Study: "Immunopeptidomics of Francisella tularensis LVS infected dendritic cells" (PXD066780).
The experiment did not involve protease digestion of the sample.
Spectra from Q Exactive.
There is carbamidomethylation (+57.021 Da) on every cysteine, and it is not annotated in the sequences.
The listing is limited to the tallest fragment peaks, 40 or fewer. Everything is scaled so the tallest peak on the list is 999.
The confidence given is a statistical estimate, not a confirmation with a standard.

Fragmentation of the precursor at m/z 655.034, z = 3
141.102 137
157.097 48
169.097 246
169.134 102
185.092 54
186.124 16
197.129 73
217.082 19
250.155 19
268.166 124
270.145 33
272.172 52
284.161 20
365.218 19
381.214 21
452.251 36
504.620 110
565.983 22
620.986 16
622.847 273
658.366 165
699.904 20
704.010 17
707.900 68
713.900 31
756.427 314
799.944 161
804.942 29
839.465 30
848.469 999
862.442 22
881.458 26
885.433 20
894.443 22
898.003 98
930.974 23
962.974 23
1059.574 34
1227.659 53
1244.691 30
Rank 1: APVPSPVAPAPVPSRRNPPG (confidence 90%)
Modified residues: none | Intensity explained: 88% | Bonds covered: 8 of 19 | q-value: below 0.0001 | Order not fixed by the main ion series: A1-P2, P9-N17, P18-G20
Matched peaks:
141.102 137 a2
157.097 48 int. PS-28
169.097 246 b2
169.134 102 int. PV-28
185.092 54 int. PS
186.124 16 ?
197.129 73 int. PV
217.082 19 ?
250.155 19 b3-18
268.166 124 b3
270.145 33 y3
272.172 52 ?
284.161 20 int. VPS
365.218 19 b4
381.214 21 int. PVPS
452.251 36 b5
504.620 110 ?
565.983 22 y17(3+)
620.986 16 ?
622.847 273 y12(2+)
658.366 165 y13(2+)
699.904 20 ?
704.010 17 ?
707.900 68 y14(2+)
713.900 31 ?
756.427 314 y15(2+)
799.944 161 y16(2+)
804.942 29 ?
839.465 30 y17-18(2+)
848.469 999 y17(2+)
862.442 22 ?
881.458 26 ?
885.433 20 ?
894.443 22 ?
898.003 98 y18(2+)
930.974 23 ?
962.974 23 ?
1059.574 34 y10-17
1227.659 53 y12-17
1244.691 30 y12